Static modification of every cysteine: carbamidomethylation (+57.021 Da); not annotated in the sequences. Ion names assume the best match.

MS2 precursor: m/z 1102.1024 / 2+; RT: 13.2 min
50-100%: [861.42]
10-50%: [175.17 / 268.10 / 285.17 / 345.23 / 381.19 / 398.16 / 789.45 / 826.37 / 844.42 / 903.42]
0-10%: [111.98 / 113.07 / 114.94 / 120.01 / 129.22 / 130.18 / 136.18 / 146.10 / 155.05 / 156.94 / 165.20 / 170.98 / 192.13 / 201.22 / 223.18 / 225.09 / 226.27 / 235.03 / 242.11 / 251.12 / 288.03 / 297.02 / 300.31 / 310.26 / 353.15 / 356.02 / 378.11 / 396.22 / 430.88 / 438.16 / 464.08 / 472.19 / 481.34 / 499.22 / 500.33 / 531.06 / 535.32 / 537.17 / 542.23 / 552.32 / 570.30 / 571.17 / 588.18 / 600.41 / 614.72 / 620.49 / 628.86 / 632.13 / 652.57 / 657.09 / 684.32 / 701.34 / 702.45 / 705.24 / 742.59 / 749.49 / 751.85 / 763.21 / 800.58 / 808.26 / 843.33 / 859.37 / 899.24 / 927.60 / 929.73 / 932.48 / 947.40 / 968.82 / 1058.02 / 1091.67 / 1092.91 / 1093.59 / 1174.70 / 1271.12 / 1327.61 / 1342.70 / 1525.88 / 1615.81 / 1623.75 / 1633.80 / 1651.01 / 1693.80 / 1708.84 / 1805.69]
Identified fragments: 175.17 is y1 | 345.23 is y3 | 588.18 is y6 | 701.34 is y7 | 800.58 is y8 | 947.40 is y9 | 1174.70 is y12 | 1342.70 is y14 | 826.37 is y17^2 | 903.42 is y19^2 | 285.17 is b2 | 398.16 is b3 | 552.32 is b5 | 861.42 is b8 | 932.48 is b9 | 751.85 is b15^2 | 570.30 is y6-H2O | 684.32 is y7-NH3 | 268.10 is b2-NH3 | 381.19 is b3-NH3 | 535.32 is b5-NH3 | 843.33 is b8-H2O | 844.42 is b8-NH3 | 120.01 is Imm-F
Putative IDs:
- QRLPGPPDAPGAVFVLGGEGLR, probability 99%
Calculated mass: 2202.1909 Da | Share of listed intensity explained: 60% | Cleavages seen: 12 of 21 | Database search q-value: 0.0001 | Precursor neutral mass: 2202.190 Da

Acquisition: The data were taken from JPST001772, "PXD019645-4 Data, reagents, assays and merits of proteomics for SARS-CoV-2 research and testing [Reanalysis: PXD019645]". The peptides result from digestion with trypsin. Spectra were acquired on Orbitrap Fusion Lumos. Fragments were measured at unit resolution, so match them within 0.5 m/z.